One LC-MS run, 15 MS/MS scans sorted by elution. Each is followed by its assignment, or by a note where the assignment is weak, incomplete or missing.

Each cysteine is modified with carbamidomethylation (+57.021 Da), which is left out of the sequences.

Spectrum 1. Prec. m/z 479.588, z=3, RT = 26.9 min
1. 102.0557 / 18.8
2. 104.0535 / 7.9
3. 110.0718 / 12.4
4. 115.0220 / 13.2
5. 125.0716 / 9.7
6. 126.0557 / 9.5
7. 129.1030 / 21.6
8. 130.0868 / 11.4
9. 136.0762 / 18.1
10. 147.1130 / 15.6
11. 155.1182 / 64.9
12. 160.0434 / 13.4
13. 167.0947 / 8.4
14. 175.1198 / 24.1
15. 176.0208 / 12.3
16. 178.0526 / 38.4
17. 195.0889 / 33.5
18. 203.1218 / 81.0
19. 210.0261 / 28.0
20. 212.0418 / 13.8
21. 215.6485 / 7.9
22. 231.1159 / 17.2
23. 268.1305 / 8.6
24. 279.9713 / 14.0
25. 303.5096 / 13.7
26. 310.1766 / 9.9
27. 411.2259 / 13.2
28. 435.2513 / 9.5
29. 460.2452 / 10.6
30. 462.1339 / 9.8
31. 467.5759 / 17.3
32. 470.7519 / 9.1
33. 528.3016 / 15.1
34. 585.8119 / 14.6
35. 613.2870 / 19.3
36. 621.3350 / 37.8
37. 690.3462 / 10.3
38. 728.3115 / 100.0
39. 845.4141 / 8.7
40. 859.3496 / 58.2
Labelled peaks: 110.0718 immonium H; 167.0947 a2; 175.1198 y1; 195.0889 b2; 215.6485 y3^2; 435.2513 y7^2; 460.2452 y12^3; 528.3016 y9^2; 585.8119 y10^2; 621.3350 y11^2
Candidate peptides:
  GHADSVPVQDVRR as its M+1 isotope (99%)
Modified residues: none
Backbone bonds with an ion: 7 of 12
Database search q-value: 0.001
Source protein: ATP synthase subunit alpha (atpA, A0ABT6TVB1)
Protein positions: 443-455

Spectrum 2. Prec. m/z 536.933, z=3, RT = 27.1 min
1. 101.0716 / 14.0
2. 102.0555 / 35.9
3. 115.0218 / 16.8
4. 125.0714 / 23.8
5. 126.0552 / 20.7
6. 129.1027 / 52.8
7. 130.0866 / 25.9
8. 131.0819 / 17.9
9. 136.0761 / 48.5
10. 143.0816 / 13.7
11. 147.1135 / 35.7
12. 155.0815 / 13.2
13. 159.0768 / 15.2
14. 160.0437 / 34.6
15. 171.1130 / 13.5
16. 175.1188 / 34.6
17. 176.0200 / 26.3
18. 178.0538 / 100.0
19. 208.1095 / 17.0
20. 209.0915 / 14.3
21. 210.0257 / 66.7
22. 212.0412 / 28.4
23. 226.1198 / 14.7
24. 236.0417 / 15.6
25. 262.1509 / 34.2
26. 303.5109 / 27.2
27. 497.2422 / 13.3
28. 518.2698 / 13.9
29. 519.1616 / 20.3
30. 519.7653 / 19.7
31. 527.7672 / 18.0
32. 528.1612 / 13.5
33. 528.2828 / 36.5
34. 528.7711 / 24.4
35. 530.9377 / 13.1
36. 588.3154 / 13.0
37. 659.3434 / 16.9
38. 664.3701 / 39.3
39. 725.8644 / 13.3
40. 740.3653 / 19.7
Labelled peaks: 101.0716 immonium Q; 102.0555 immonium E; 131.0819 a2; 136.0761 immonium Y; 159.0768 b2; 175.1188 y1; 588.3154 y5; 659.3434 y6
Candidate peptides:
  ASYEQNKQAADNLR as its M+1 isotope (60%)

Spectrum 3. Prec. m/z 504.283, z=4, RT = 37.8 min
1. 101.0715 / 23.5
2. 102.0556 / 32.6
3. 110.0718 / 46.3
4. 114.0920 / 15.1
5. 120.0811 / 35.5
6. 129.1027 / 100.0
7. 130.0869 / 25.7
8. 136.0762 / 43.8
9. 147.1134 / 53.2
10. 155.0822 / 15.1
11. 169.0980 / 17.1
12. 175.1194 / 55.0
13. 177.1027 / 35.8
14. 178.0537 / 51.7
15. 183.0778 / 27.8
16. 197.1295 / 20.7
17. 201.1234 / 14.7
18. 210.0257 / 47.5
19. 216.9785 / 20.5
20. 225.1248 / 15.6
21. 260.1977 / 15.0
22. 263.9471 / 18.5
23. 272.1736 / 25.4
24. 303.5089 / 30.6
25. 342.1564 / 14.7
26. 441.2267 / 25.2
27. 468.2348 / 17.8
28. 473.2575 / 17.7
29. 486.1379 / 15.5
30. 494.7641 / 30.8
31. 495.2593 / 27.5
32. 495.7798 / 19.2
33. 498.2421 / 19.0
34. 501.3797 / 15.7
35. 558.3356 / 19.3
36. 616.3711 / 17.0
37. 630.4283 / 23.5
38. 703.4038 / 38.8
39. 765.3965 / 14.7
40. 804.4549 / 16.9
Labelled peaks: 101.0715 immonium Q; 102.0556 immonium E; 110.0718 immonium H; 120.0811 immonium F; 129.1027 y1-H2O; 130.0869 y1-NH3; 147.1134 y1; 342.1564 b3; 441.2267 b4; 501.3797 y4; 558.3356 y9^2; 630.4283 y5
Candidate peptides:
  HFGVSNQKPM(+15.99)QIELLKK as its M+1 isotope (85%)
Modified residues: oxidation on M10
Backbone bonds with an ion: 6 of 16
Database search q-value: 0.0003

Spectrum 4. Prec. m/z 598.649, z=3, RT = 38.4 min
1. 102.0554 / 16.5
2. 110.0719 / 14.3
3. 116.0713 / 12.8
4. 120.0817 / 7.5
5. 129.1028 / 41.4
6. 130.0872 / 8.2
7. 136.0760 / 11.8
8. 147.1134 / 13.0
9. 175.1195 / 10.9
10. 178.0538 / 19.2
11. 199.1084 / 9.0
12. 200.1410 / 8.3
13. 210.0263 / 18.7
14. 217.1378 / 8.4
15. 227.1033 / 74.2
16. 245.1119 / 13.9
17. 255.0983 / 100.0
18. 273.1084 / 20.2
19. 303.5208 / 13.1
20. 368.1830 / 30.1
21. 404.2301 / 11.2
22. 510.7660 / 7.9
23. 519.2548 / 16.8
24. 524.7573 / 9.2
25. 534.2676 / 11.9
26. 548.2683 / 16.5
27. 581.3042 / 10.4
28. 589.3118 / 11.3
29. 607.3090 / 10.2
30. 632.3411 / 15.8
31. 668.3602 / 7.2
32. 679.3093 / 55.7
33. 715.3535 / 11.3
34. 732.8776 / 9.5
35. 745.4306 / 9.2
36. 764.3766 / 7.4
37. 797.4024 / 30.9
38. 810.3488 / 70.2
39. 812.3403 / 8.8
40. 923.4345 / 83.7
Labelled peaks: 102.0554 immonium E; 136.0760 immonium Y; 175.1195 y1; 200.1410 b2; 404.2301 y4; 519.2548 y5; 524.7573 b9^2; 581.3042 b10^2; 632.3411 y6; 668.3602 y12^2; 732.8776 y13^2; 745.4306 y7; 797.4024 y14^2
Candidate peptides:
  AKEEGRDYVLIDTAGR as its M+1 isotope (99%)
Modified residues: none
Backbone bonds with an ion: 8 of 15
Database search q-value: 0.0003
Source protein: Signal recognition particle protein (ffh, A0ABT6THC9)
Protein positions: 179-194

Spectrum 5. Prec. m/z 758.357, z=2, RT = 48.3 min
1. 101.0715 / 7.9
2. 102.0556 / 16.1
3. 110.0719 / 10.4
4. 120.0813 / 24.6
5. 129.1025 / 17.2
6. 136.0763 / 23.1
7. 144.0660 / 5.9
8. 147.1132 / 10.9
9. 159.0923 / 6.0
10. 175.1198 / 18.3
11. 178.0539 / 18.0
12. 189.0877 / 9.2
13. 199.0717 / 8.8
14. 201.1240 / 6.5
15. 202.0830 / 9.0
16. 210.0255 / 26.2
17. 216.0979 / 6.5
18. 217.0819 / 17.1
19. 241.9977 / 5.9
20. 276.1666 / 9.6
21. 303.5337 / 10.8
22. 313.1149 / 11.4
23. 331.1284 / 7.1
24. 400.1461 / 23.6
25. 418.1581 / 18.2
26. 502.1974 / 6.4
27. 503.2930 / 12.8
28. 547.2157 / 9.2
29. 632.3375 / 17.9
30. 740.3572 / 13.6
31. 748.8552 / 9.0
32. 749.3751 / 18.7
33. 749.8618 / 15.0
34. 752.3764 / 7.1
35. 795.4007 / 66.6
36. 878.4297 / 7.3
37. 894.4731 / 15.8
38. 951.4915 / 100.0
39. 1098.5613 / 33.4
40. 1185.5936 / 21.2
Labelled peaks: no ion series assigned
Candidate peptides: unknown

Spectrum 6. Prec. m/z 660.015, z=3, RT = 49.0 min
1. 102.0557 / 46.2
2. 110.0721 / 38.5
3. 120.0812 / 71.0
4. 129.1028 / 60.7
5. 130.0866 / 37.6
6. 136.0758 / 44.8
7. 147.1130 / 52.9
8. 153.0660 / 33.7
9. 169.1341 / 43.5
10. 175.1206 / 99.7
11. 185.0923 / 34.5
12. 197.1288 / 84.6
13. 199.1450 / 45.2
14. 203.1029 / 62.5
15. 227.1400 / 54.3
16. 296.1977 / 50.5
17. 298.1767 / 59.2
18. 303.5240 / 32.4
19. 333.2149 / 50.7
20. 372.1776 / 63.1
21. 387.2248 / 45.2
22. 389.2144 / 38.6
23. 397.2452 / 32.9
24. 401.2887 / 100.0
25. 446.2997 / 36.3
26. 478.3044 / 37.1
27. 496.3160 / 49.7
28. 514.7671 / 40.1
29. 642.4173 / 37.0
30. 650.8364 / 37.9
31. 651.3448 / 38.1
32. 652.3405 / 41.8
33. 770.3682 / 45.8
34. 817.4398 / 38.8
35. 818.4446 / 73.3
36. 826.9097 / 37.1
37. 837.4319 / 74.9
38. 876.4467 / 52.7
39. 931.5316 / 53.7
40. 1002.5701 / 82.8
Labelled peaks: 102.0557 immonium E; 110.0721 immonium H; 120.0812 immonium F; 175.1206 y1; 199.1450 a2; 227.1400 b2; 514.7671 b9^2; 652.3405 y6; 770.3682 y14^2; 826.9097 y15^2; 837.4319 y8; 876.4467 y16^2
Candidate peptides:
  (+42.01)-ALVLHADHELNASTFAAR (30%)

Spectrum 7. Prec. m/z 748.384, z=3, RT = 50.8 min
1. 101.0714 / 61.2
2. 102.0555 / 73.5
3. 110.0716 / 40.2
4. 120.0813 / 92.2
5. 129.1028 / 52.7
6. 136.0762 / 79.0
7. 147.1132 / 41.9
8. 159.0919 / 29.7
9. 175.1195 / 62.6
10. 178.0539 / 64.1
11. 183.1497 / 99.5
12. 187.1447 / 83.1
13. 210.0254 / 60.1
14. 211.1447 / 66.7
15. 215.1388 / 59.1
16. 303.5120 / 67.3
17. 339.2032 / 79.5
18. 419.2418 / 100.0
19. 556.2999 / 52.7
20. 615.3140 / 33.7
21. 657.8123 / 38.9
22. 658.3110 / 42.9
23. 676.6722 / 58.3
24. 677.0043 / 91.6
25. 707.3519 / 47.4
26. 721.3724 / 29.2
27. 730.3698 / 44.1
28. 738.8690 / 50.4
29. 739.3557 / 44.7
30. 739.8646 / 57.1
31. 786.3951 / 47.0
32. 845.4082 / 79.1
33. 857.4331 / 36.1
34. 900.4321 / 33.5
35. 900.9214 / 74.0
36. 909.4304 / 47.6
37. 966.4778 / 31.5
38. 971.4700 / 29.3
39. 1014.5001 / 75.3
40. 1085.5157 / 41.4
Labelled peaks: 101.0714 immonium Q; 102.0555 immonium E; 110.0716 immonium H; 120.0813 immonium F; 175.1195 y1; 183.1497 internal-PL-CO; 187.1447 a2; 211.1447 internal-PL; 215.1388 b2; 339.2032 internal-PLQ; 419.2418 y3; 556.2999 y4; 615.3140 internal-PLQFE; 657.8123 y11^2; 658.3110 y11^2 M+1; 676.6722 y17^3; 677.0043 y17^3 M+1; 707.3519 y12^2; 786.3951 y6; 845.4082 y14^2; 857.4331 y7; 900.4321 y15-H2O^2; 900.9214 y15-NH3^2; 909.4304 y15^2; 971.4700 y8; 1014.5001 y17^2; 1085.5157 y9
Candidate peptides:
  LTPLQFEVTQNNATEHPFR as its M+1 isotope (99%)
Modified residues: none
Backbone bonds with an ion: 12 of 18
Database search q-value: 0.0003
Source protein: Multifunctional fusion protein (msrB, A0ABT6TAZ5)
Protein positions: 187-205

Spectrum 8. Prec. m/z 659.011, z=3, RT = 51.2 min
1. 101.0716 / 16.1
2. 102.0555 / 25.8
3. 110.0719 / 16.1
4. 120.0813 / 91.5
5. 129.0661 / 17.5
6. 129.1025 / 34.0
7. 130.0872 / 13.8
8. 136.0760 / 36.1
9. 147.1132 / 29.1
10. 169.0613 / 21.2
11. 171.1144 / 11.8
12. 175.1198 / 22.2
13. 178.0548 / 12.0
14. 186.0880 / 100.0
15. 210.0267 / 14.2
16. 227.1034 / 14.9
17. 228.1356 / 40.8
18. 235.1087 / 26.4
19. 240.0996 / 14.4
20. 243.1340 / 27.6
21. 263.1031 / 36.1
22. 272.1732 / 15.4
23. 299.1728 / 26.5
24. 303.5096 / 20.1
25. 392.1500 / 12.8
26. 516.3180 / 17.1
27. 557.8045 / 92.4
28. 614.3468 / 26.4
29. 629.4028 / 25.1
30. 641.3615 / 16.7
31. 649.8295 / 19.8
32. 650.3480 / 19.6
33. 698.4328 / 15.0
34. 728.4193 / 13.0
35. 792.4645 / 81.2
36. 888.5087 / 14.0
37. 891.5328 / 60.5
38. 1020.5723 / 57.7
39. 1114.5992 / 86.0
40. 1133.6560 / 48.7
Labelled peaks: 101.0716 immonium Q; 102.0555 immonium E; 120.0813 immonium F; 175.1198 y1; 228.1356 internal-GAV; 235.1087 a2; 263.1031 b2; 272.1732 y2; 392.1500 b3; 557.8045 y9^2; 614.3468 y10^2; 888.5087 y7; 1114.5992 y9
Candidate peptides:
  FDEQGAVIPEFNLNKPR as its M+1 isotope (90%)
Modified residues: none
Backbone bonds with an ion: 7 of 16
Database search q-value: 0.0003
Source protein: 3-isopropylmalate dehydratase small subunit (leuD, A0ABT6TFF3)
Protein positions: 48-64

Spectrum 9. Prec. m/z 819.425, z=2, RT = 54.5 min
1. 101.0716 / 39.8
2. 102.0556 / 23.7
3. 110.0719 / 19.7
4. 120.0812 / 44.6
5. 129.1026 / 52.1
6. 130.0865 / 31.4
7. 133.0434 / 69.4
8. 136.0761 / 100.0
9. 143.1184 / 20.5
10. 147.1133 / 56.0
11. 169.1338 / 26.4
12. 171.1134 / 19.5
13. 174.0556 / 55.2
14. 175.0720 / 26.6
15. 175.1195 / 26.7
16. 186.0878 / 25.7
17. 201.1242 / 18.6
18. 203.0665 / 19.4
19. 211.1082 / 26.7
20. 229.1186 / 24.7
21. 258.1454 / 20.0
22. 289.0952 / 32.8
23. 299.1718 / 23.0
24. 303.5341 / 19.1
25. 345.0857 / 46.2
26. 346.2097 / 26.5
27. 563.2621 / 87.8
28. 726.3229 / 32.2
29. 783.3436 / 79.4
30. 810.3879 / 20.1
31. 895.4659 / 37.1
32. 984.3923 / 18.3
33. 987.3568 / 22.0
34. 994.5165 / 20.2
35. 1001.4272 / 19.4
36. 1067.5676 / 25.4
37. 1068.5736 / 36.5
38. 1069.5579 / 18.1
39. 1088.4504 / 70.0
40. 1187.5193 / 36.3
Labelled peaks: 102.0556 a1; 120.0812 immonium F; 129.1026 y1-H2O; 130.0865 y1-NH3; 147.1133 y1; 201.1242 a2; 211.1082 b2-H2O; 229.1186 b2; 895.4659 y9; 994.5165 y10
Candidate peptides:
  (+42.01)-SVVANMVSGVTEGFAK (40%)

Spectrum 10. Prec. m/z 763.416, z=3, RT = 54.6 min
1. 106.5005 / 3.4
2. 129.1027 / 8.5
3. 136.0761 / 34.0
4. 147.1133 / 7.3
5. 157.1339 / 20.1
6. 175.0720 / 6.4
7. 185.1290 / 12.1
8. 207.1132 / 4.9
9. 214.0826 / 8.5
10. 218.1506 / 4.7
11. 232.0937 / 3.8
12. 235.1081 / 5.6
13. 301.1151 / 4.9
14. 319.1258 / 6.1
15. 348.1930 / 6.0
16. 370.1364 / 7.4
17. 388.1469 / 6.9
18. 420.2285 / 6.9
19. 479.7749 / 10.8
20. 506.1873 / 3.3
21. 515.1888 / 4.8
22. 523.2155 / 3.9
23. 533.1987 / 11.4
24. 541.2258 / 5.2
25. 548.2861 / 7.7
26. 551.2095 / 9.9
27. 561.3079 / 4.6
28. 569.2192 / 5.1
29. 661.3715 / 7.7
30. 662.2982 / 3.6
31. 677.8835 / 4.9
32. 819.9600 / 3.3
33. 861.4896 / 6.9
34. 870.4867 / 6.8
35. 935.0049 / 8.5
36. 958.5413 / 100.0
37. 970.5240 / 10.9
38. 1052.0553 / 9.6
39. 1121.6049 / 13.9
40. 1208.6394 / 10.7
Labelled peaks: 129.1027 y1-H2O; 136.0761 immonium Y; 147.1133 y1; 157.1339 a2; 185.1290 b2; 218.1506 y2; 348.1930 b3; 677.8835 y13^2; 819.9600 y16^2; 870.4867 y17^2; 935.0049 y18^2; 970.5240 y19^2; 1052.0553 y20^2
Candidate peptides:
  ALYAETIGNPKGDVLDIEAVAK as its M+1 isotope (90%)
Modified residues: none
Backbone bonds with an ion: 8 of 21
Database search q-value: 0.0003
Source protein: Homocysteine synthase (KB449_21880, A0ABT6TLA0)
Protein positions: 151-172

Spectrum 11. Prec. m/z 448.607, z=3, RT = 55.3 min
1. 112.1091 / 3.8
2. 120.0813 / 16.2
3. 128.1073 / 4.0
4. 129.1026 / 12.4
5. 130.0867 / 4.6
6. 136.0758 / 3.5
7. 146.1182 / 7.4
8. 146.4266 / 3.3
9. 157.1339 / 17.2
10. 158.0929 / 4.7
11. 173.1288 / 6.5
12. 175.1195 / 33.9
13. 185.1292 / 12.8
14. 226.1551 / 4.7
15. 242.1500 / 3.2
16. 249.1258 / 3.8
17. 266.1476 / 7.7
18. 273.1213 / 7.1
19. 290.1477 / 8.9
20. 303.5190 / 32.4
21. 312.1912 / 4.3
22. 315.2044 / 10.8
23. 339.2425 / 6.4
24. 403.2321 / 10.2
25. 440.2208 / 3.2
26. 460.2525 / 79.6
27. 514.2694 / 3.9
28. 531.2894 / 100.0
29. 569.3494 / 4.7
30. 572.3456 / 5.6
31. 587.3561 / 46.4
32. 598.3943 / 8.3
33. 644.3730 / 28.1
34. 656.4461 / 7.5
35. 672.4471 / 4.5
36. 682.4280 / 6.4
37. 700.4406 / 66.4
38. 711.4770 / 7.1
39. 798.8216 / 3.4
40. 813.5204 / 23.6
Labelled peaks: no ion series assigned
Candidate peptides: unidentified

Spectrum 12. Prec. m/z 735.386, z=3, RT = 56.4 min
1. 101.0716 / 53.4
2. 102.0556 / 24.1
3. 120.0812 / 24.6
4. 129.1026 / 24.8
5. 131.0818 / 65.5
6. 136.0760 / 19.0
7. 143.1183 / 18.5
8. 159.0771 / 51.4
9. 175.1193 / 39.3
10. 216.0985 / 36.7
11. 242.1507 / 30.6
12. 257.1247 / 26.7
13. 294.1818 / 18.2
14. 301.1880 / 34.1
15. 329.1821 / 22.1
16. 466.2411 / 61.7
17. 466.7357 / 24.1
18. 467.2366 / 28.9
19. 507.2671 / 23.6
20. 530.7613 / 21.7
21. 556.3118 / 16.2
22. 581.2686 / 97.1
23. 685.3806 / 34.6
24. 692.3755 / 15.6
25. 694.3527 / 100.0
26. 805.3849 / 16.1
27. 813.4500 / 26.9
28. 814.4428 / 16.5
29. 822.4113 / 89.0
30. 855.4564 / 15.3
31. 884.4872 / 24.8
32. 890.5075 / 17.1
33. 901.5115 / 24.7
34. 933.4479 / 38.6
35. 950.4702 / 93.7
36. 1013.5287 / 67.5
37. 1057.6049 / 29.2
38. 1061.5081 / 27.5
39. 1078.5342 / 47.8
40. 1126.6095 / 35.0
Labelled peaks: 101.0716 immonium Q; 102.0556 immonium E; 175.1193 y1; 329.1821 internal-GLGT; 466.7357 y7-H2O^2; 530.7613 y8-H2O^2; 855.4564 b9; 933.4479 y7-NH3; 950.4702 y7; 1061.5081 y8-NH3; 1078.5342 y8; 1126.6095 b12
Candidate peptides:
  ALQN(+0.98)GLGTVLGTQESWLLM(+15.99)R (55%)

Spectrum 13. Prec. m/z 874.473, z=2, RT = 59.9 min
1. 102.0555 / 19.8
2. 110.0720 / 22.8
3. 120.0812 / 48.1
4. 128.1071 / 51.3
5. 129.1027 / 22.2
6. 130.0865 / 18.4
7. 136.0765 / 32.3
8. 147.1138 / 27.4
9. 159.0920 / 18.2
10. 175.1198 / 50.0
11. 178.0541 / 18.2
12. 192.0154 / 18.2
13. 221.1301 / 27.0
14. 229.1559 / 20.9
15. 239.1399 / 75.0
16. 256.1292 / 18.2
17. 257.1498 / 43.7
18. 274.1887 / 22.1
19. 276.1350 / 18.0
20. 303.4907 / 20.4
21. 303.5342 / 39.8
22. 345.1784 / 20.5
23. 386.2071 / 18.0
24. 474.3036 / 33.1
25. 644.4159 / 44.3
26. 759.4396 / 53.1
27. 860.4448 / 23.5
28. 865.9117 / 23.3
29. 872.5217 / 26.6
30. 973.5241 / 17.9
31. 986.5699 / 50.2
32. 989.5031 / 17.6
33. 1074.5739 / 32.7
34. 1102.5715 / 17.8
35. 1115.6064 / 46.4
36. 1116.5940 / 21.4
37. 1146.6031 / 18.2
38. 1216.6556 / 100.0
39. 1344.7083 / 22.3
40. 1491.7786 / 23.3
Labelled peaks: 102.0555 immonium E; 120.0812 immonium F; 128.1071 a1; 175.1198 y1; 229.1559 a2; 239.1399 b2-H2O; 257.1498 b2; 274.1887 y2; 276.1350 internal-FQ; 386.2071 b3-H2O; 474.3036 y4; 644.4159 y6; 759.4396 y7; 872.5217 y8; 986.5699 y9; 989.5031 b8; 1115.6064 y10; 1216.6556 y11; 1344.7083 y12; 1491.7786 y13
Candidate peptides:
  (+42.01)-LTFQTENLDGLTVVR (75%)

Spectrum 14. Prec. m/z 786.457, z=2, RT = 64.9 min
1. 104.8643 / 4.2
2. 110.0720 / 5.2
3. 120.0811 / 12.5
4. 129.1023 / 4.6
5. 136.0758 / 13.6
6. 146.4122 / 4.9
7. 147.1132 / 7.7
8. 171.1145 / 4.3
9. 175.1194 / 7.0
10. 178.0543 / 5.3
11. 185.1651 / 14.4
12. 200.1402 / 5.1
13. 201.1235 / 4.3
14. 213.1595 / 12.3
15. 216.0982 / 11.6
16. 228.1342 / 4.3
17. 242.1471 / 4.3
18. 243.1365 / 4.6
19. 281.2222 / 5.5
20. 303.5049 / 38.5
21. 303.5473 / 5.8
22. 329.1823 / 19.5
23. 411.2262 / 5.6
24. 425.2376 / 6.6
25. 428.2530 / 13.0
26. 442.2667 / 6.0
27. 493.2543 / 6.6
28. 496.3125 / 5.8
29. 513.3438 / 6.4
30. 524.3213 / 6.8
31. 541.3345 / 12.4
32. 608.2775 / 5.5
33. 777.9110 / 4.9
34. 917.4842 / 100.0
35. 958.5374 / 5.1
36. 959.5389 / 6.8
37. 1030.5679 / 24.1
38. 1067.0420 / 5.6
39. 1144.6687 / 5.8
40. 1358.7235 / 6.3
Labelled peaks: 120.0811 immonium F; 175.1194 y1; 185.1651 a2; 200.1402 internal-NL-CO; 201.1235 internal-VT; 213.1595 b2; 216.0982 internal-TN; 228.1342 internal-NL; 329.1823 internal-TNL; 411.2262 b4-NH3; 425.2376 internal-PVLD; 428.2530 b4; 442.2667 internal-TNLL; 493.2543 y4; 541.3345 b5; 608.2775 y5; 917.4842 y8; 1030.5679 y9
Candidate peptides:
  LVTNLLPVLDNFGR as its M+1 isotope (99%)
Modified residues: none
Backbone bonds with an ion: 7 of 13
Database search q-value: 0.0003
Source protein: Protein GrpE (grpE, A0ABT6TK29)
Protein positions: 87-100

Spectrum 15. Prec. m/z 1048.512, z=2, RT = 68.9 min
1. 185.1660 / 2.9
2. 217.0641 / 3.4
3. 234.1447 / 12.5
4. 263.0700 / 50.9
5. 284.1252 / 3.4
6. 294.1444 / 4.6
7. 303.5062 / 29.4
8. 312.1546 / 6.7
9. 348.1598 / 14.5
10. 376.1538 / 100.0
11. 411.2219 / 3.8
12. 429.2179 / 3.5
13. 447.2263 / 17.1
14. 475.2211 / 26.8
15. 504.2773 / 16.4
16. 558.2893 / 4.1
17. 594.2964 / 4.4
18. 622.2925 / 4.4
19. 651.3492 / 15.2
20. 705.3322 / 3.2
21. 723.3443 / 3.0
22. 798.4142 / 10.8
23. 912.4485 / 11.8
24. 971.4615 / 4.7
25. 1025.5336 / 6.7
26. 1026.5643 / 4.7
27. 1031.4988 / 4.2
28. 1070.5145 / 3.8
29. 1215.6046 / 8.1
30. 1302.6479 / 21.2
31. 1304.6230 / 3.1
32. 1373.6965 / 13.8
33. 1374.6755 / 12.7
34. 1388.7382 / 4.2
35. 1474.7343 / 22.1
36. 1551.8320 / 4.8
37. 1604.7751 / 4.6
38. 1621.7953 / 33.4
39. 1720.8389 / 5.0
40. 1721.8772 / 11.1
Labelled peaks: 234.1447 y2; 263.0700 b2; 312.1546 b3-CH4SO; 348.1598 a3; 376.1538 b3; 411.2219 b4-CH4SO; 447.2263 a4; 475.2211 b4; 504.2773 y5; 558.2893 b5-CH4SO; 594.2964 a5; 622.2925 b5; 651.3492 y6; 705.3322 b6-H2O; 723.3443 b6; 798.4142 y7; 912.4485 y8; 1025.5336 y9; 1215.6046 y10; 1302.6479 y11; 1373.6965 y12; 1474.7343 y13; 1604.7751 y14-NH3; 1621.7953 y14; 1720.8389 y15
Candidate peptides:
  M(+15.99)DLVFTASW(+3.99)LNFFGNVSK (90%)
Modified residues: oxidation on M1 and oxidation to kynurenine on W9
Backbone bonds with an ion: 13 of 17
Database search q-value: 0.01
Source protein: ABC transporter substrate-binding protein (KB449_19570, A0ABT6TMN1)
Protein positions: 126-143

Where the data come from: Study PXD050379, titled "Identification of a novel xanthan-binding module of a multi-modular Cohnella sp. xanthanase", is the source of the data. Sample from Cohnella sp. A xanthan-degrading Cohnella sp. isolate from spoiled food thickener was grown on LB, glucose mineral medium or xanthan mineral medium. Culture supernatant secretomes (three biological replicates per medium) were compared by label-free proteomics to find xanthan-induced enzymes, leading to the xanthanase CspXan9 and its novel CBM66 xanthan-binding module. Culture supernatants in LDS buffer, short NuPAGE run, in-gel trypsin digestion; nanoLC C18 110 min gradient on Q Exactive HF-X, positive DDA HCD; MaxQuant LFQ. Sample details: strain: 56 VKM B-36720; genome: JAZDQE000000000; material: culture supernatant (secretome); extract: in-gel tryptic digest. Peptides were produced with trypsin as the protease. Fragmented by HCD.